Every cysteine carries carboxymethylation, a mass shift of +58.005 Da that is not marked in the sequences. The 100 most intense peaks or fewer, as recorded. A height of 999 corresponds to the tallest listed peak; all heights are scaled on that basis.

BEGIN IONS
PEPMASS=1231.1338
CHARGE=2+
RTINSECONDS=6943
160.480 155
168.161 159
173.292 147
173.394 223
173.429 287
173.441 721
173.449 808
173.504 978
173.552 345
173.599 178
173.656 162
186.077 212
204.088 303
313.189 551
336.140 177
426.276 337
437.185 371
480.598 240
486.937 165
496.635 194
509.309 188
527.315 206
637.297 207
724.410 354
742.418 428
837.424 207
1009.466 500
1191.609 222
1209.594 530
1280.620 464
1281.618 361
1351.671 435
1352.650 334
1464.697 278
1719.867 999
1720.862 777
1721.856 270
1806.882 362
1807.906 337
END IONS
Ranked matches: {"AIQLTQSPASLAASLGDTVSITCR": "99%"}
Mods: only the fixed ones
Molecular formula: C103H177N29O38S
Error: +0.0 ppm
Explained intensity: 55%
Measured neutral mass: 2460.253 Da
Ions assigned:
313.19 → b3+
336.14 → y2+
426.28 → b4+
437.19 → y3+
509.31 → b5-H2O+
527.32 → b5+
637.30 → y5+
724.41 → b7-H2O+
742.42 → b7+
837.42 → y7+
1009.47 → y9+
1209.59 → y11+
1280.62 → y12+
1281.62 → y12+ iso1
1351.67 → y13+
1719.87 → y17+
1720.86 → y17+ iso1
1721.86 → y17+ iso2
1806.88 → y18+

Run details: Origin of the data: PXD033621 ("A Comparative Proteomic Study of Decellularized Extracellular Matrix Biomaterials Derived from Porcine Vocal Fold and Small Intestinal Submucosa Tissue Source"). Taxon: Sus scrofa. Recorded for this sample: material: vocal fold; treatment: native (not decellularized). Proteins were proteolysed with trypsin. Spectra were acquired on Orbitrap Fusion.